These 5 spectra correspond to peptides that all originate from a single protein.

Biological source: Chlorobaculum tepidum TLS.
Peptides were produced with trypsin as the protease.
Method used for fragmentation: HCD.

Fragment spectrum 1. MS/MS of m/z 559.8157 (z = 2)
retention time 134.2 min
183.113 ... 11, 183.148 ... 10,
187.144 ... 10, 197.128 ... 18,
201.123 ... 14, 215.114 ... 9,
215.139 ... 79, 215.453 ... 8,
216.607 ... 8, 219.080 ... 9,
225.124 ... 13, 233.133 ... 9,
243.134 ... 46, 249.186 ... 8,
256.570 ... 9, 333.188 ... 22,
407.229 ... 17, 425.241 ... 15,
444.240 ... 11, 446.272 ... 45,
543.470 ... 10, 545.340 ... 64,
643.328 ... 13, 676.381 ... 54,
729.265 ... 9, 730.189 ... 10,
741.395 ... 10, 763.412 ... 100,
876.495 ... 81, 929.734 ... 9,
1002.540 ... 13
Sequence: ELLSMVITGR (near certain, 99%)
Ions assigned:
- int. LS-H2O, 183.11
- int. LS, 201.12
- y(2)-NH3, 215.11
- a(2), 215.14
- int. SM, 219.08
- b(2)-H2O, 225.12
- b(2), 243.13
- y(3), 333.19
- b(4)-H2O, 425.24
- y(4), 446.27
- y(5), 545.34
- y(6), 676.38
- y(7), 763.41
- y(8), 876.50

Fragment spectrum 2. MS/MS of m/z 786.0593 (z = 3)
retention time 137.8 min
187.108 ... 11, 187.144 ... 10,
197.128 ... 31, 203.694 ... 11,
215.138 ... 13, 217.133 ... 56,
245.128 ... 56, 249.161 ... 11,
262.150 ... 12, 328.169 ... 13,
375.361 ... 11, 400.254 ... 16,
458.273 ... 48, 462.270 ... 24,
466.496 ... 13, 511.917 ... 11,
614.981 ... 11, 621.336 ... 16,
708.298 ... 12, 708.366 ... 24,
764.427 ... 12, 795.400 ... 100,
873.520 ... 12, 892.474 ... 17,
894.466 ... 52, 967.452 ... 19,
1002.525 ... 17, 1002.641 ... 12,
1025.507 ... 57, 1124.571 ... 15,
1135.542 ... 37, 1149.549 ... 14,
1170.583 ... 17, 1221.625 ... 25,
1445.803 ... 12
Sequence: LYGYNNLEPAPVMVSSYPVSR (near certain, 99%)
Ions assigned:
- int. VS, 187.11
- int. PV, 197.13
- y(2)-NH3, 245.13
- a(2), 249.16
- y(2), 262.15
- int. PVM, 328.17
- y(4), 458.27
- y(5), 621.34
- b(6)-NH3, 708.30
- y(6), 708.37
- y(7), 795.40
- y(8), 894.47
- b(8), 967.45
- y(9), 1025.51
- y(10), 1124.57
- b(10), 1135.54
- y(11), 1221.63

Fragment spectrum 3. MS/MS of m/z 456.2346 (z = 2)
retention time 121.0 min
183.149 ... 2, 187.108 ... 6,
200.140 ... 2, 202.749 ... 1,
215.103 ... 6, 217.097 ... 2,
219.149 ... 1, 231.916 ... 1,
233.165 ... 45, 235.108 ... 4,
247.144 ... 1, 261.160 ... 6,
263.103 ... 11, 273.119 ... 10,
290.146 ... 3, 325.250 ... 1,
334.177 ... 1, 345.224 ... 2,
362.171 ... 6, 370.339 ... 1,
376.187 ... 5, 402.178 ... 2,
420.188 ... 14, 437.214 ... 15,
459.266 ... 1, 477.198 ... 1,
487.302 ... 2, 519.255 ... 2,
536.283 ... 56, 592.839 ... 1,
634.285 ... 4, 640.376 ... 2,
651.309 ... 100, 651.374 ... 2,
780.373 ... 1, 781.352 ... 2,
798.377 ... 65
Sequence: IFDVFDR (near certain, 99%)
Ions assigned:
- int. DV-CO, 187.11
- int. DV, 215.10
- int. VF-CO, 219.15
- a(2), 233.17
- int. FD-CO, 235.11
- int. VF, 247.14
- b(2), 261.16
- int. FD, 263.10
- y(2)-NH3, 273.12
- y(2), 290.15
- int. FDV, 362.17
- b(3), 376.19
- y(3)-NH3, 420.19
- y(3), 437.21
- int. DVFD, 477.20
- y(4)-NH3, 519.26
- y(4), 536.28
- y(5)-NH3, 634.29
- y(5), 651.31
- y(6)-H2O, 780.37
- y(6)-NH3, 781.35
- y(6), 798.38

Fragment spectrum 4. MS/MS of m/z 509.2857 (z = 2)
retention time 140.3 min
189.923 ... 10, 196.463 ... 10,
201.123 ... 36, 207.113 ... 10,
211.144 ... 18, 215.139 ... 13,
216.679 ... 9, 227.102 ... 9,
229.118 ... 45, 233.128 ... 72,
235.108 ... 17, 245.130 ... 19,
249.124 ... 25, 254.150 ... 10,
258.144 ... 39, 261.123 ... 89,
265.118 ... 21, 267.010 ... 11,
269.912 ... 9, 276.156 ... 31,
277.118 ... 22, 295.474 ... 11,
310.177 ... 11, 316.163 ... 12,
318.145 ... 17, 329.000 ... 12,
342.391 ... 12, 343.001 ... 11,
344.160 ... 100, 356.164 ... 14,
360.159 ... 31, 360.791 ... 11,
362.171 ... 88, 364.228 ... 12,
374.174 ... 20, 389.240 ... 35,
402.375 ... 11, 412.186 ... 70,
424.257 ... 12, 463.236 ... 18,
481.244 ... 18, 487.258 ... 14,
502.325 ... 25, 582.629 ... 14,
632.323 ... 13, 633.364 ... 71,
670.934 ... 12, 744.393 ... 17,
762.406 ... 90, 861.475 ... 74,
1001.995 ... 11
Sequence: GVVEMLLEK (near certain, 99%)
Ions assigned:
- y(2)-H2O, 258.14
- y(2), 276.16
- int. EML-H2O, 356.16
- int. VEM, 360.16
- int. EML, 374.17
- y(3), 389.24
- int. EMLL, 487.26
- y(4), 502.33
- y(5), 633.36
- y(6)-H2O, 744.39
- y(6), 762.41
- y(7), 861.48

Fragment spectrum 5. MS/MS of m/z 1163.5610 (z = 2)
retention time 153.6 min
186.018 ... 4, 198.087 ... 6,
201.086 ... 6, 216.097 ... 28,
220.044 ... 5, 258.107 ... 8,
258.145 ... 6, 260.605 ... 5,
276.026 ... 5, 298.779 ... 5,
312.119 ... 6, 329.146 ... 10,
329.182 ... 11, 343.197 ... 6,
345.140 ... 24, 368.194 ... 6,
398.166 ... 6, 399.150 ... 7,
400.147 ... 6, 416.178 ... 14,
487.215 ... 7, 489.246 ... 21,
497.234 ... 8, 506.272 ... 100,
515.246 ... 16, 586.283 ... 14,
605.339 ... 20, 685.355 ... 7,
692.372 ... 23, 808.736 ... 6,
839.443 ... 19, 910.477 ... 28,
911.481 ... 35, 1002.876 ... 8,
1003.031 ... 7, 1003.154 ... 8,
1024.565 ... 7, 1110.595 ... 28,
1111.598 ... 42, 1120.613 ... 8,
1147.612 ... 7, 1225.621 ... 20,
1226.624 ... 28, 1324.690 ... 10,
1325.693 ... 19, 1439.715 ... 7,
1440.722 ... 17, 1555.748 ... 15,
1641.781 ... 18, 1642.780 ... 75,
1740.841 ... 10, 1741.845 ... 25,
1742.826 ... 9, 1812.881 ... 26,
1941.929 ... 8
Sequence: AVSQEAVSDDVDSIAFSVPSFR (near certain, 99%)
Ions assigned:
- int. SQ-H2O, 198.09
- int. EA, 201.09
- int. SQ, 216.10
- int. QE, 258.11
- b(3), 258.15
- int. QEA, 329.15
- int. SQE, 345.14
- b(4)-H2O, 368.19
- int. SQEA, 416.18
- y(4)-NH3, 489.25
- b(5)-H2O, 497.23
- y(4), 506.27
- b(5), 515.25
- b(6), 586.28
- y(5), 605.34
- b(7), 685.36
- y(6), 692.37
- y(7), 839.44
- y(8), 910.48
- y(10), 1110.60
- y(11), 1225.62
- y(11) 13C, 1226.62
- y(12), 1324.69
- y(13), 1439.72
- y(15), 1641.78
- y(16), 1740.84

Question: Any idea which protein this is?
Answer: Phenylalanine--tRNA ligase beta subunit (pheT, Q8KEF9).

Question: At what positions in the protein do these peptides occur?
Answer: AVSQEAVSDDVDSIAFSVPSFR (435-456), LYGYNNLEPAPVMVSSYPVSR (472-492), ELLSMVITGR (599-608), GVVEMLLEK (628-636), IFDVFDR (752-758).

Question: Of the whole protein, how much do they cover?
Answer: 69/810 residues (9%).